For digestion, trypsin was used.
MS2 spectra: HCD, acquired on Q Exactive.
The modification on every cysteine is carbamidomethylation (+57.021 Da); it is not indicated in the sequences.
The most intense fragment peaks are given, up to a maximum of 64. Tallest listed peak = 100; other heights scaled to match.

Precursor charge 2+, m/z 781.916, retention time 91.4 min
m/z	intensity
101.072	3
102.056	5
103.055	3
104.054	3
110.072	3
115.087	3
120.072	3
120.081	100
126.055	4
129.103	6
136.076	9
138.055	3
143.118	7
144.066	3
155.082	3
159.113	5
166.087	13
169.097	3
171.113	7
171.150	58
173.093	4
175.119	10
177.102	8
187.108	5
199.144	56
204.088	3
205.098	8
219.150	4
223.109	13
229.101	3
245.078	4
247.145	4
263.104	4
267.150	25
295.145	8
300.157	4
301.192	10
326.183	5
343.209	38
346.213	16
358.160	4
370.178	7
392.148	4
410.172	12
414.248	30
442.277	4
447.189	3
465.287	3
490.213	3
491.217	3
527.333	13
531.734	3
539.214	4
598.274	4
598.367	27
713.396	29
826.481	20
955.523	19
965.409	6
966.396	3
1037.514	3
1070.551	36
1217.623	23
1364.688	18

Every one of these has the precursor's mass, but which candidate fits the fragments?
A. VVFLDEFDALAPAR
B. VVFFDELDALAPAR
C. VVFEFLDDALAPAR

The answer is VVFFDELDALAPAR, option B. The counts of b and y ions that match are 10 for A, 13 for B and 10 for C.

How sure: almost certain, 99%
Labelled peaks:
m/z 175.119: y1
m/z 343.209: y3
m/z 414.248: y4
m/z 527.333: y5
m/z 598.367: y6
m/z 713.396: y7
m/z 826.481: y8
m/z 955.523: y9
m/z 1070.551: y10
m/z 1217.623: y11
m/z 1364.688: y12
m/z 199.144: b2
m/z 346.213: b3
m/z 326.183: y3-NH3
m/z 171.150: a2
m/z 169.097: int(AP)
m/z 219.150: int(VF-CO)
m/z 245.078: int(DE)
m/z 247.145: int(VF)
m/z 263.104: int(FD)
m/z 267.150: int(FF-CO)
m/z 295.145: int(FF)
m/z 300.157: int(LDA)
m/z 358.160: int(DEL)
m/z 392.148: int(FDE)
m/z 410.172: int(FFD)
m/z 539.214: int(FFDE)
m/z 102.056: imm E
m/z 120.081: imm F